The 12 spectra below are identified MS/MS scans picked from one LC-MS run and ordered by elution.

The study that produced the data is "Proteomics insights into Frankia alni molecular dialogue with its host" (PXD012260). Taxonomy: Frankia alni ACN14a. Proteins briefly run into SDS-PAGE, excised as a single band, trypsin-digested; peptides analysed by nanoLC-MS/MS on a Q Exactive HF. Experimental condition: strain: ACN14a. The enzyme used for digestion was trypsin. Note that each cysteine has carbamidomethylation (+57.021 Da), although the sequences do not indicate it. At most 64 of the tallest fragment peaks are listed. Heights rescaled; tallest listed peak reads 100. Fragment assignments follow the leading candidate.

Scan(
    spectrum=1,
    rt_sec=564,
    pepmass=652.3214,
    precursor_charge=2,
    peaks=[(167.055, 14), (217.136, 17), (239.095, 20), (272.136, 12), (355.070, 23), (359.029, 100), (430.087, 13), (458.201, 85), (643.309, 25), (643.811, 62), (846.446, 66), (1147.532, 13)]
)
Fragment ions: y9 at 846.446, y12 +DAD at 1147.532, b2 +RD at 272.136, b4 +AD at 458.201, parent-H2O²⁺ at 643.309, parent-NH3²⁺ at 643.811
Best hit: RDADGQVVSSGGR
Conf.: 90%

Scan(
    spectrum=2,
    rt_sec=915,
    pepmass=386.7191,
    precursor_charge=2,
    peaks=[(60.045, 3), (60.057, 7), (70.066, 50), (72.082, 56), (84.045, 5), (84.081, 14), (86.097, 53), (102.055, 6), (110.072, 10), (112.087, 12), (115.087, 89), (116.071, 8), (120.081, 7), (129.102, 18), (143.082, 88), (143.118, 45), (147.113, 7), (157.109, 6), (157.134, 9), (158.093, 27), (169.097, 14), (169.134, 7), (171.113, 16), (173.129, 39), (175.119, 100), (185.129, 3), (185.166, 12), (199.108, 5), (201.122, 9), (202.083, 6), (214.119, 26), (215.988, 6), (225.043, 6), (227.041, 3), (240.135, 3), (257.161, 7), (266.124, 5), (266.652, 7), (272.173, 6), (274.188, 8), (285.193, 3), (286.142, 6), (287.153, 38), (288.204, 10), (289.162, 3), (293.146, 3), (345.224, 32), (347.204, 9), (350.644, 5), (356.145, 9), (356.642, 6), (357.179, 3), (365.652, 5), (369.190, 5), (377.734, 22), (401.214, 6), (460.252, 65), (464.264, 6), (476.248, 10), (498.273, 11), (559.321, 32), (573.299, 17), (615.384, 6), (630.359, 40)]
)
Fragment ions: y1 +R at 175.119, y2 +V at 274.188, y3 +A at 345.224, y4 +D at 460.252, y5 +V at 559.321, y6 +A at 630.359, b2 +AA at 143.082, b3 +A at 214.119, y1-H2O at 157.109, y1-NH3 at 158.093, y2-NH3 at 257.161, a2 at 115.087, internal AV-CO at 143.118, internal AV at 171.113, internal AVD at 286.142, internal AAVD at 357.179, V immonium at 72.082, R-NH3 immonium at 112.087
Best hit: AAAVDAVR
Conf.: 99%

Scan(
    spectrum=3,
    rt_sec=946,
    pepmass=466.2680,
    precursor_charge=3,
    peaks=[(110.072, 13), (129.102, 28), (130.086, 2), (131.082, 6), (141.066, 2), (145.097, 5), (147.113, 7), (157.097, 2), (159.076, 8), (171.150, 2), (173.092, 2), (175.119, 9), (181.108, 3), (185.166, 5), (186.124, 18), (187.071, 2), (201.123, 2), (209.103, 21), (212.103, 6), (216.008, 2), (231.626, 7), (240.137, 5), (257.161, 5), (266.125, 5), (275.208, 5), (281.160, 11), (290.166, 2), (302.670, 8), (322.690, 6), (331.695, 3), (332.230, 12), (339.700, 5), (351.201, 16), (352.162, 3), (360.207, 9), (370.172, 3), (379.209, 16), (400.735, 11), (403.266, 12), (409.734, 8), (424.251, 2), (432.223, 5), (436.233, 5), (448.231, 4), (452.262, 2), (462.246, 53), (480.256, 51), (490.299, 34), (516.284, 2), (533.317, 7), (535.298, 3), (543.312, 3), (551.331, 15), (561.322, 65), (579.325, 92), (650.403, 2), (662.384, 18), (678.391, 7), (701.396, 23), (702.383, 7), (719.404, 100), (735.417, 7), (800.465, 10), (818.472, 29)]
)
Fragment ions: y1 +K at 147.113, y2 +K at 275.208, y3 +G at 332.230, y4 +A at 403.266, y5 +S at 490.299, y7 +TA at 662.384, y7²⁺ at 331.695, y8 +G at 719.404, y8²⁺ at 360.207, y9 +V at 818.472, b2 +HA at 209.103, b3 +G at 266.125, b4 +L at 379.209, b5 +T at 480.256, b6 +V at 579.325, b6²⁺ at 290.166, b7 +V at 678.391, b7²⁺ at 339.700, b8 +G at 735.417, y1-H2O at 129.102, y1-NH3 at 130.086, y7-H2O²⁺ at 322.690, y8-H2O at 701.396, y8-NH3 at 702.383, y8-H2O²⁺ at 351.201, y9-H2O at 800.465, y9-H2O²⁺ at 400.735, b5-H2O at 462.246, b5-H2O²⁺ at 231.626, b6-H2O²⁺ at 281.160, a2 at 181.108, a5 at 452.262, a6 at 551.331, a7 at 650.403, internal GT-CO at 131.082, internal GT-H2O at 141.066, internal TA-CO at 145.097, internal VG at 157.097, internal GT at 159.076, internal TA at 173.092, internal GK at 186.124, internal TV at 201.123, internal AGK at 257.161, H immonium at 110.072
Best hit: HAGLTVVGTASAGKK
Conf.: 99%

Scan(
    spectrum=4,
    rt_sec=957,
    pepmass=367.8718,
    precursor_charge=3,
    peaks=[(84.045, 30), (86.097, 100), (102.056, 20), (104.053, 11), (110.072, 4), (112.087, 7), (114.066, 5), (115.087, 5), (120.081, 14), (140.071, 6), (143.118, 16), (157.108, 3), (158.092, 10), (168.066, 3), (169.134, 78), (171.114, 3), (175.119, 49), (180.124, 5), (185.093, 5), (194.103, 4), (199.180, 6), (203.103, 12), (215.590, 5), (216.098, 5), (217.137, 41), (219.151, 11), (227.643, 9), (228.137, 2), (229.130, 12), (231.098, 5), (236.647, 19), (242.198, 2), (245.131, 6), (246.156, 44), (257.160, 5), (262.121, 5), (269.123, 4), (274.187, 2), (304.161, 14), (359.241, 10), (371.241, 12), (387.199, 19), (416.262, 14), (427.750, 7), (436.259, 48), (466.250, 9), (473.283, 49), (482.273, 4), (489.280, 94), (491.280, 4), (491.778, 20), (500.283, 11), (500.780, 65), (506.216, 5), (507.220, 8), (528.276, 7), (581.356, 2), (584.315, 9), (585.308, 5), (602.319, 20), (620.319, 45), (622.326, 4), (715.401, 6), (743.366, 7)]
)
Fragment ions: y1 +R at 175.119, y2 +A at 246.156, y3 +I at 359.241, y3²⁺ at 180.124, y4 +G at 416.262, y5 +G at 473.283, y8²⁺ +RIE at 436.259, y9²⁺ +E at 500.780, b2 +TE at 231.098, b3 +R at 387.199, b3²⁺ at 194.103, b4 +I at 500.283, b7 +EGG at 743.366, y1-H2O at 157.108, y1-NH3 at 158.092, y2-NH3 at 229.130, y6-H2O at 584.315, y8-NH3²⁺ at 427.750, y9-H2O²⁺ at 491.778, b4-H2O at 482.273, a2 at 203.103, internal GI-CO at 143.118, internal GI at 171.114, internal GGI at 228.137, internal ERIE at 528.276, E-H2O immonium at 84.045, L/I immonium at 86.097, E immonium at 102.056, R-NH3 immonium at 112.087
Best hit: TERIEGGIAR
Conf.: 99%

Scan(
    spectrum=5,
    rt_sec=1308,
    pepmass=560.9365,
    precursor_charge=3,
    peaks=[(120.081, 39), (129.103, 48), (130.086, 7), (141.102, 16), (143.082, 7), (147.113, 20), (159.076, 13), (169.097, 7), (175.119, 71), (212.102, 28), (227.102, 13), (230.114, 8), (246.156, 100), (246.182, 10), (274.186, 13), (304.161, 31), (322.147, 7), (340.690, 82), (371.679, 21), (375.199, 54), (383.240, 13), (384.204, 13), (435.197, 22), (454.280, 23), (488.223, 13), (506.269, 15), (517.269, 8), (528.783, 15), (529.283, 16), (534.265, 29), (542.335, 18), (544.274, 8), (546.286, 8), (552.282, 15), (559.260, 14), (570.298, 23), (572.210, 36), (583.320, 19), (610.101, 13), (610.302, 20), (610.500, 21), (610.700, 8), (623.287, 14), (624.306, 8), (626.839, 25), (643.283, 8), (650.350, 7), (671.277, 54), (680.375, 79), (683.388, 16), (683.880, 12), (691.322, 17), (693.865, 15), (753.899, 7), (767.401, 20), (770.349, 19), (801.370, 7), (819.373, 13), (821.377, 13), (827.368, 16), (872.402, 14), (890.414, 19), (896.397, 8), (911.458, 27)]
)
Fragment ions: y1 +K at 147.113, y2 +V at 246.182, y3 +H at 383.240, y4 +A at 454.280, y5 +E at 583.320, y6 +P at 680.375, y6²⁺ at 340.690, y7 +S at 767.401, y7²⁺ at 384.204, y9 +GS at 911.458, b5 at 572.210, b6 +V at 671.277, b7 +V at 770.349, b8 +G at 827.368, y1-H2O at 129.103, y1-NH3 at 130.086, y7-H2O²⁺ at 375.199, b9-H2O at 896.397, a6 at 643.283, internal PEAH at 435.197, internal PEAHV at 534.265, F immonium at 120.081
Best hit: FGDHDVVGSSPEAHVK
Conf.: 99%

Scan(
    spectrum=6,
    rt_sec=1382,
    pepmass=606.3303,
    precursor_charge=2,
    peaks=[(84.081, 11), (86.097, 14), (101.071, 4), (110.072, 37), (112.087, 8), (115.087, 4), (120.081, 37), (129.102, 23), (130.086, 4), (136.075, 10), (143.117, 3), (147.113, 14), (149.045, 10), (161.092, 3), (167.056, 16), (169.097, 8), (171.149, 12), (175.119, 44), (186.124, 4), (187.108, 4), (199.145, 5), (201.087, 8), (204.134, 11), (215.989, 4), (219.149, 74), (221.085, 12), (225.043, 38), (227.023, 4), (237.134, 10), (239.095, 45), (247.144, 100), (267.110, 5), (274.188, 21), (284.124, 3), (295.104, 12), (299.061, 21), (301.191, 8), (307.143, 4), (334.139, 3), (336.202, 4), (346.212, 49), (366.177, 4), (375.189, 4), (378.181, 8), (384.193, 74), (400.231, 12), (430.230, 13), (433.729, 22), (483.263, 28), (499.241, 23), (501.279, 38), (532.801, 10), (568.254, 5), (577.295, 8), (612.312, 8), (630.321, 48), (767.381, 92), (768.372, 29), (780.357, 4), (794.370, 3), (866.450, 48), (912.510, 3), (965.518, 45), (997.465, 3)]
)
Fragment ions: y1 +R at 175.119, y4 +GPA at 400.231, y5 +T at 501.279, y6 +E at 630.321, y7 +H at 767.381, y7²⁺ at 384.193, y8 +V at 866.450, y8²⁺ at 433.729, y9 +V at 965.518, y9²⁺ at 483.263, y10²⁺ +V at 532.801, b2 +FV at 247.144, b3 +V at 346.212, y6-H2O at 612.312, y7-H2O²⁺ at 375.189, a2 at 219.149, internal PA at 169.097, internal VV-CO at 171.149, internal VV at 199.145, internal VH at 237.134, internal HE at 267.110, internal VVH at 336.202, internal VHE at 366.177, H immonium at 110.072, R-NH3 immonium at 112.087, F immonium at 120.081
Best hit: FVVVHETGPAR
Conf.: 99%

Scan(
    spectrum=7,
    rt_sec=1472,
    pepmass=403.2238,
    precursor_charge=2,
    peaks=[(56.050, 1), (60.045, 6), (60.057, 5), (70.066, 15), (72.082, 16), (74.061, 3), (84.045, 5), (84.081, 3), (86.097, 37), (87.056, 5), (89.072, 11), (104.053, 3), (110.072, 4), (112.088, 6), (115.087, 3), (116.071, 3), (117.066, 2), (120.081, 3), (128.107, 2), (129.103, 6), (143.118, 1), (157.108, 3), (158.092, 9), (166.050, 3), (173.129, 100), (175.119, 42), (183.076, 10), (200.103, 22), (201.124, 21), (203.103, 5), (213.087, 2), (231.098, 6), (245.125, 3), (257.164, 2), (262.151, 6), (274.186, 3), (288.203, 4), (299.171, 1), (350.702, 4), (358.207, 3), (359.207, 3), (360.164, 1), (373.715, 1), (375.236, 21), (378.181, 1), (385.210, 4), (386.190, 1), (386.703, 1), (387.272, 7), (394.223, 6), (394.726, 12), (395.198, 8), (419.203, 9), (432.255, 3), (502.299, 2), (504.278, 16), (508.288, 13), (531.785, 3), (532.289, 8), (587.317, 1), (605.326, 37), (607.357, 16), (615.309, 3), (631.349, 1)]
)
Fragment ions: y1 +R at 175.119, y2 +S at 262.151, y3 +L at 375.236, y4 +E at 504.278, y5 +T at 605.326, b2 +SL at 201.124, y1-H2O at 157.108, y1-NH3 at 158.092, y2-NH3 at 245.125, y3-NH3 at 358.207, y5-H2O at 587.317, y6-H2O²⁺ at 350.702, a1 at 60.045, a2 at 173.129, parent-H2O²⁺ at 394.223, internal TE-CO at 203.103, internal TE-H2O at 213.087, internal TE at 231.098, T immonium at 74.061, E-H2O immonium at 84.045, L/I immonium at 86.097, R-NH3 immonium at 112.088
Best hit: SLTELSR
Conf.: 99%

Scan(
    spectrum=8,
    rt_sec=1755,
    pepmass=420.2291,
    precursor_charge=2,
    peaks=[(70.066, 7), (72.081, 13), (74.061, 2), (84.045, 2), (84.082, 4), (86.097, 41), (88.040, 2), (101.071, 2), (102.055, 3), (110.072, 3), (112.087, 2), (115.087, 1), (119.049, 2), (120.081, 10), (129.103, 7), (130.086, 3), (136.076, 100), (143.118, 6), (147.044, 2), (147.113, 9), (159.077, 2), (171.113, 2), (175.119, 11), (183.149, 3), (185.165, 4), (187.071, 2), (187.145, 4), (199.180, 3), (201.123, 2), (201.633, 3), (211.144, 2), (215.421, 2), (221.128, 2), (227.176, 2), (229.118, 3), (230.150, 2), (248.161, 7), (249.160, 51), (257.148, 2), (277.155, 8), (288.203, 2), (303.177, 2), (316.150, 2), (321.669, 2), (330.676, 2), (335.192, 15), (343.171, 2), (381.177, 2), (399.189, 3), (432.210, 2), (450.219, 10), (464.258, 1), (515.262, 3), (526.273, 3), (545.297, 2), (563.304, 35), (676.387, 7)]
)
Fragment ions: y1 +K at 147.113, y2 +T at 248.161, y3 +S at 335.192, y4 +D at 450.219, y5 +L at 563.304, y6 +L at 676.387, b2 +YL at 277.155, y1-H2O at 129.103, y1-NH3 at 130.086, y2-H2O at 230.150, y4-H2O at 432.210, y5-H2O at 545.297, a2 at 249.160, internal LL-CO at 199.180, internal LD-CO at 201.123, internal LL at 227.176, internal LD at 229.118, internal LDS at 316.150, T immonium at 74.061, K-NH3 immonium at 84.082, L/I immonium at 86.097, D immonium at 88.040, Y immonium at 136.076
Best hit: YLLDSTK
Conf.: 99%

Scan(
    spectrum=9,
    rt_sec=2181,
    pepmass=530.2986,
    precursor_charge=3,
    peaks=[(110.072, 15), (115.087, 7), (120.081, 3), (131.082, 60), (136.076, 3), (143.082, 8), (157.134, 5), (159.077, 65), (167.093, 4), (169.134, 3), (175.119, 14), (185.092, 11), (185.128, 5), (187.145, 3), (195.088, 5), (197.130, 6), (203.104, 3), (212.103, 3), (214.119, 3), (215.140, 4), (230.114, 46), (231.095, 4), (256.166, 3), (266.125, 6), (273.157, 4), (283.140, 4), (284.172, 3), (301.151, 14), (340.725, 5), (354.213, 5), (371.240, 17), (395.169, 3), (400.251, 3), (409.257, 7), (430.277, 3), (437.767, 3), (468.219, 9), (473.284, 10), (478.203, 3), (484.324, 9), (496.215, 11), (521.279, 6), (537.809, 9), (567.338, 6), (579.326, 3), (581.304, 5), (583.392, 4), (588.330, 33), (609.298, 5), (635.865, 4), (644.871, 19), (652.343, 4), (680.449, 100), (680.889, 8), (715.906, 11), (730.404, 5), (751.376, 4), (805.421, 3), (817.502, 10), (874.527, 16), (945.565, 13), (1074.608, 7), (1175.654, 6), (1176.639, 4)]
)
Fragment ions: y1 +R at 175.119, y3 +PV at 371.240, y4 +L at 484.324, y5 +V at 583.392, y6 +P at 680.449, y6²⁺ at 340.725, y7 +H at 817.502, y7²⁺ at 409.257, y8 +G at 874.527, y8²⁺ at 437.767, y9 +A at 945.565, y9²⁺ at 473.284, y10 +E at 1074.608, y10²⁺ at 537.809, y11 +T at 1175.654, y11²⁺ at 588.330, y12²⁺ +L at 644.871, y14²⁺ +AA at 715.906, b2 +SA at 159.077, b3 +A at 230.114, b4 +A at 301.151, y3-NH3 at 354.213, y11-H2O²⁺ at 579.326, y12-H2O²⁺ at 635.865, b3-H2O at 212.103, b4-H2O at 283.140, a2 at 131.082, a4 at 273.157, internal AA-CO at 115.087, internal AA at 143.082, internal AL-CO at 157.134, internal GH-CO at 167.093, internal PV-CO at 169.134, internal AL at 185.128, internal LT-CO at 187.145, internal GH at 195.088, internal PV at 197.130, internal TE-CO at 203.104, internal AAA at 214.119, internal LT at 215.140, internal TE at 231.095, internal AAL at 256.166, internal AGH at 266.125, internal EAGH at 395.169, H immonium at 110.072
Best hit: SAAALTEAGHPVLPVR
Conf.: 99%

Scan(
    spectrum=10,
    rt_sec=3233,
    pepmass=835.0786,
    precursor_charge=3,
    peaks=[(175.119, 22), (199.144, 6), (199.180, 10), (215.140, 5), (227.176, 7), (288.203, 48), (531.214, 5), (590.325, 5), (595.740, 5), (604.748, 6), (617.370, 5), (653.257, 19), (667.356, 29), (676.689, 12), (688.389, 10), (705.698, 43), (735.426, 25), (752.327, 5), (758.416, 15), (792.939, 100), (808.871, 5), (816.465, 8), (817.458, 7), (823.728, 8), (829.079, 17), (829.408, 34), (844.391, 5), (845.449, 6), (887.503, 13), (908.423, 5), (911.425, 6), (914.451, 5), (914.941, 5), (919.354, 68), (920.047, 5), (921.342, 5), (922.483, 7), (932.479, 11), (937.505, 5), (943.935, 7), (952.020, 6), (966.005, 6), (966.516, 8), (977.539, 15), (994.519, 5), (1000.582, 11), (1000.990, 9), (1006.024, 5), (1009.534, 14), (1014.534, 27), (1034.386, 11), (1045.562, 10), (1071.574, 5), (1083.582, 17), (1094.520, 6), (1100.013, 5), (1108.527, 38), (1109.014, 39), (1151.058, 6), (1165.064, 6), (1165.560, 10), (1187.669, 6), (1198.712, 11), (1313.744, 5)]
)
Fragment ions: y1 +R at 175.119, y2 +L at 288.203, y5 +LSE at 617.370, y6 +A at 688.389, y7 +Q at 816.465, y8 +A at 887.503, y9 +L at 1000.582, y11 +VV at 1198.712, y12 +D at 1313.744, y13²⁺ +R at 735.426, y14²⁺ +D at 792.939, y17²⁺ +SGD at 922.483, y19³⁺ +DR at 705.698, b8 at 919.354, b9 +D at 1034.386, b10²⁺ +R at 595.740, b11²⁺ +D at 653.257, b13²⁺ +VV at 752.327, b14²⁺ +L at 808.871, b15²⁺ +A at 844.391, b16²⁺ +Q at 908.423, b17²⁺ +A at 943.935, b20²⁺ +LSE at 1108.527, b21²⁺ +L at 1165.064, b20-NH3²⁺ at 1100.013, parent-H2O³⁺ at 829.079, parent-NH3³⁺ at 829.408, internal VV at 199.144, b21²⁺ iso1 at 1165.560
Best hit: WSDDRSGDDRDVVLAQALSELR
Conf.: 99%

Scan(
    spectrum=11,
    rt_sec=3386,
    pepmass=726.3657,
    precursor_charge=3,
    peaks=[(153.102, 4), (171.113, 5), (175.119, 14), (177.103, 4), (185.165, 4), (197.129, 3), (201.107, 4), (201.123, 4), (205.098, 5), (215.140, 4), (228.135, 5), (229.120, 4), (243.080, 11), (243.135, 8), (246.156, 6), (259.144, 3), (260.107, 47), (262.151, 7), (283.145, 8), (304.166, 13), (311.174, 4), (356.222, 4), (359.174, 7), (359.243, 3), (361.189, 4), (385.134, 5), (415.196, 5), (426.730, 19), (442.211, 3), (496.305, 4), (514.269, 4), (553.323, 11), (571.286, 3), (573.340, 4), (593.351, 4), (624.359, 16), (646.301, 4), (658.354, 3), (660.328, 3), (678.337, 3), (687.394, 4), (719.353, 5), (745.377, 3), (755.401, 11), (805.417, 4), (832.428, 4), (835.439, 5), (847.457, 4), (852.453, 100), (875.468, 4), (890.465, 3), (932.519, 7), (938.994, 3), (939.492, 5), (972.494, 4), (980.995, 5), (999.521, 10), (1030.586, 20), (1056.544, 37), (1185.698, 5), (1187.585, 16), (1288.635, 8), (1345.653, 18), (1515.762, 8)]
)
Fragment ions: y1 +R at 175.119, y2 +A at 246.156, y3 +L at 359.243, y4 +H at 496.305, y5 +G at 553.323, y6 +A at 624.359, y7 +M at 755.401, y8 +P at 852.453, y8²⁺ at 426.730, y9 +F at 999.521, y10 +G at 1056.544, y11 +M at 1187.585, y12 +T at 1288.635, y13 +G at 1345.653, y15 +GL at 1515.762, b2 +MQ at 260.107, b3 +V at 359.174, b7 at 719.353, b2-NH3 at 243.080, b10-H2O at 972.494, internal GL at 171.113, internal GF-CO at 177.103, internal GF at 205.098, internal QV at 228.135, internal VGF at 304.166, internal GFVG at 361.189
Best hit: MQVGFVGLGTMGFPMAGHLAR
Conf.: 99%

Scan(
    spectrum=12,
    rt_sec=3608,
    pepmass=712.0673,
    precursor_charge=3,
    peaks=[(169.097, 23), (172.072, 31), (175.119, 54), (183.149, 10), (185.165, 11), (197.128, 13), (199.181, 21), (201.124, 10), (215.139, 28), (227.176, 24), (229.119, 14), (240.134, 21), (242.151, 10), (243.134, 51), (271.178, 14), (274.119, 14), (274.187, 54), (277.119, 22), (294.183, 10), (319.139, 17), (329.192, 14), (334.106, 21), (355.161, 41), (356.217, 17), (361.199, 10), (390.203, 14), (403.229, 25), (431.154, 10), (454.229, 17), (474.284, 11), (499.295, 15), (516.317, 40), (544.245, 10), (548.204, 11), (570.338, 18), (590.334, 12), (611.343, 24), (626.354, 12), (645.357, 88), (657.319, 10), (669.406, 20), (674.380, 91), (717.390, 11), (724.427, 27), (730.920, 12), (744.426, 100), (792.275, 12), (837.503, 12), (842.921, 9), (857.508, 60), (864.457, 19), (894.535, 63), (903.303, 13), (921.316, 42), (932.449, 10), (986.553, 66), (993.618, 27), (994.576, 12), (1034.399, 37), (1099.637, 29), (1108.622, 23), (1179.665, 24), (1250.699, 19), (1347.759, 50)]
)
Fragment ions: y1 +R at 175.119, y2 +W at 361.199, y3 +L at 474.284, y4 +H at 611.343, y5 +L at 724.427, y6 +I at 837.503, y7 +G at 894.535, y9 +DV at 1108.622, y10 +A at 1179.665, y10²⁺ at 590.334, y11 +A at 1250.699, y12 +P at 1347.759, y12²⁺ at 674.380, y13²⁺ +I at 730.920, b2 +GN at 172.072, b3 +F at 319.139, b4-NH3 at 431.154, b5-NH3 at 544.245, b6-NH3 at 657.319, internal PAA at 240.134, internal PAAD at 355.161, internal ELL at 356.217, internal FEL at 390.203, internal PAADV at 454.229
Best hit: GNFELLIPAADVGILHLWR
Conf.: 99%
Further peaks fit a co-eluting peptide: ADM(ox)VDDEEILELVELEVR, charge 3, m/z 711.68; its peaks: y2 at 274.187, b3 at 334.106, y3 at 403.229, y4 at 516.317, b5 at 548.204, y5 at 645.357, y6 at 744.426, b7 at 792.275, y7 at 857.508, b8 at 921.316, y8 at 986.553, b9 at 1034.399, y9 at 1099.637